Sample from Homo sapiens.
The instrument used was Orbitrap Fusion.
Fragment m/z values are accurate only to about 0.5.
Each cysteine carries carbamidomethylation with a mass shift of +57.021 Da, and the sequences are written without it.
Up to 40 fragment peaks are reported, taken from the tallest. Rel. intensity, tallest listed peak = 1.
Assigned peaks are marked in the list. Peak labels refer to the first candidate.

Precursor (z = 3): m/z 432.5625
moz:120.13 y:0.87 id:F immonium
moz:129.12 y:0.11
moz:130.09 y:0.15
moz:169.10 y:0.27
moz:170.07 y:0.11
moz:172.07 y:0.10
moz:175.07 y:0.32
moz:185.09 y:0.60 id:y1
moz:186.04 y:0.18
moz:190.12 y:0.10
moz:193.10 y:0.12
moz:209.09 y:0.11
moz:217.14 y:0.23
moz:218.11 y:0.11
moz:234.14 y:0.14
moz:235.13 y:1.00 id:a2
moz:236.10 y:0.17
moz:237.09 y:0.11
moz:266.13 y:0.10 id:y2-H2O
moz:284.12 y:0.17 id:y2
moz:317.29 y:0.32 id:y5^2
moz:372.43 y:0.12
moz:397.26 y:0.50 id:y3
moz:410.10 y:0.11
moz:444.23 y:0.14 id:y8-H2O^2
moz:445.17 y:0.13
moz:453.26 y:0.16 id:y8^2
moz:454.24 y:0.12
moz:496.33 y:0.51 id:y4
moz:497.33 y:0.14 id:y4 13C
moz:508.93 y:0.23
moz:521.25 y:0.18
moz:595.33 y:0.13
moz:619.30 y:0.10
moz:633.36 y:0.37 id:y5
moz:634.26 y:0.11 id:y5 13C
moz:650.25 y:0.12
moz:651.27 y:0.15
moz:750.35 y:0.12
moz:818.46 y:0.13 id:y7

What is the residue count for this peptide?
Residue count: 11.

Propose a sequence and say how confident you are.
#1 DFQSGQHVIVR(+10.01): 99%

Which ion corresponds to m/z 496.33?
Assignment for m/z 496.33: y4, i.e. the last 4 residues (VIVR), charge 1+.